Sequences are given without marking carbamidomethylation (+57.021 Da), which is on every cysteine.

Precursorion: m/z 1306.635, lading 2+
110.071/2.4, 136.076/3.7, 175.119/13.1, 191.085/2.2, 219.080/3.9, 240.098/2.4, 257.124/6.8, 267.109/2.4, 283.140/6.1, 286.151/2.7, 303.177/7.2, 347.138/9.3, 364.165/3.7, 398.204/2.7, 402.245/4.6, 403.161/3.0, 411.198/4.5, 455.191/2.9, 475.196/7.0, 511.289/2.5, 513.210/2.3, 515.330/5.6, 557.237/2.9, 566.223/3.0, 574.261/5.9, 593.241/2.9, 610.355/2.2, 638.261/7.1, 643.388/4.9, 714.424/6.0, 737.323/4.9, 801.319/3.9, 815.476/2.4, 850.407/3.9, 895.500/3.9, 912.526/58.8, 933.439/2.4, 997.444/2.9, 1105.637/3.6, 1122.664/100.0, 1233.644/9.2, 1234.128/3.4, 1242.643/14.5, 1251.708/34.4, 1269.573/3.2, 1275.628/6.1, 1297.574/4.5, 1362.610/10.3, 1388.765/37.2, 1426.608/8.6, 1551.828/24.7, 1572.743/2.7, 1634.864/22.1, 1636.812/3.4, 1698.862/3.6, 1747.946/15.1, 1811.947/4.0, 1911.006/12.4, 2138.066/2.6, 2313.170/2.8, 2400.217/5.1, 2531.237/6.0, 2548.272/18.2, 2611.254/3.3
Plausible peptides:
1. M[Oxidation]AQQYYLM[Oxidation]YHEPIPTAQLVQR (0.99)
Modifications: oxidation on M1 and oxidation on M8; Explained intensity: 81%; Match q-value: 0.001; Neutral mass: 2611.255 Da; Order not shown by the fragments: M1-A2, P12-I13
Matched peaks: 175.119 y1, 303.177 y2, 402.245 y3, 515.330 y4, 643.388 y5, 714.424 y6, 815.476 y7, 912.526 y8, 1122.664 y10, 1251.708 y11, 1388.765 y12, 1551.828 y13, 1698.862 y14, 1811.947 y15, 2138.066 y17, 219.080 b2, 347.138 b3, 475.196 b4, 638.261 b5, 801.319 b6, 286.151 y2-17, 895.500 y8-17, 1105.637 y10-17, 1634.864 y14-64, 1747.946 y15-64, 1911.006 y16-64, 283.140 b3-64, 411.198 b4-64, 574.261 b5-64, 737.323 b6-64, 850.407 b7-64, 997.444 b8-64, 1297.574 b10-64, 1426.608 b11-64, 191.085 a2, 257.124 int(QQ), 267.109 int(HE), 398.204 int(PTAQ), 455.191 int(QYY), 511.289 int(PTAQL), 610.355 int(PTAQLV), 110.071 immonium H, 136.076 immonium Y

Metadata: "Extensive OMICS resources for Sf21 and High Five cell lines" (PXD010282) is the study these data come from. Species listed for the study: Spodoptera frugiperda and Trichoplusia ni. Conditions of this sample: strain: Sf21; material: cells; extract: tryptic peptides, high pH reversed-phase prefractionated; method: MaxQuant Andromeda peak list, HCD FTMS. Digestion: trypsin. Note that fragments of known charge are reported as if singly charged.